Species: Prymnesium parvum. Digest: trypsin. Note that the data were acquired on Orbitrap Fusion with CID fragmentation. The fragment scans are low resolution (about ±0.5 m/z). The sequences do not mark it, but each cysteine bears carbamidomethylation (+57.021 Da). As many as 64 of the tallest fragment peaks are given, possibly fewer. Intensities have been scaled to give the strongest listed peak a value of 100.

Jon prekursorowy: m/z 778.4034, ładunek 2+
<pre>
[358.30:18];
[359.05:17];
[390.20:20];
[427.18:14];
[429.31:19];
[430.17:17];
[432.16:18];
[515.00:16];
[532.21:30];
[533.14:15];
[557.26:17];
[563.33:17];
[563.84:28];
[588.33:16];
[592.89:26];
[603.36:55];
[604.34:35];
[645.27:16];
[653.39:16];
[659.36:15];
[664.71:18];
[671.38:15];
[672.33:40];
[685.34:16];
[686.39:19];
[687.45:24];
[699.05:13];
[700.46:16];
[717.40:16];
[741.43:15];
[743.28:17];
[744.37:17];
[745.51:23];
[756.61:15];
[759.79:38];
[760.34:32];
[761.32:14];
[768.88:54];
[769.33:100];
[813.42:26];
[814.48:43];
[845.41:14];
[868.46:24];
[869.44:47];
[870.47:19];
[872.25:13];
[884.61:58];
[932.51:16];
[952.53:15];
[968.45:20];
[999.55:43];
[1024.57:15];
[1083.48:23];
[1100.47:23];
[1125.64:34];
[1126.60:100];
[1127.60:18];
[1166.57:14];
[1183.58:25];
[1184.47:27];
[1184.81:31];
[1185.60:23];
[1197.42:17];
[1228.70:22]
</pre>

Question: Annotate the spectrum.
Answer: 390.20 = y4, 532.21 = y6, 603.36 = y7, 884.61 = y10, 999.55 = y11, 1100.47 = y12, 1228.70 = y14, 671.38 = y15^2, 557.26 = b6, 672.33 = b7, 1024.57 = b11, 1166.57 = b13, 1083.48 = y12-NH3

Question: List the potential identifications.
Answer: DVIGATDPALAAAGSAR
How sure: near certain

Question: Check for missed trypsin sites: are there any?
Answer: None.

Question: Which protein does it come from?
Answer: Nucleoside-diphosphate kinase (AB1Y20_021598, A0AB34JL33), residues 208 to 224.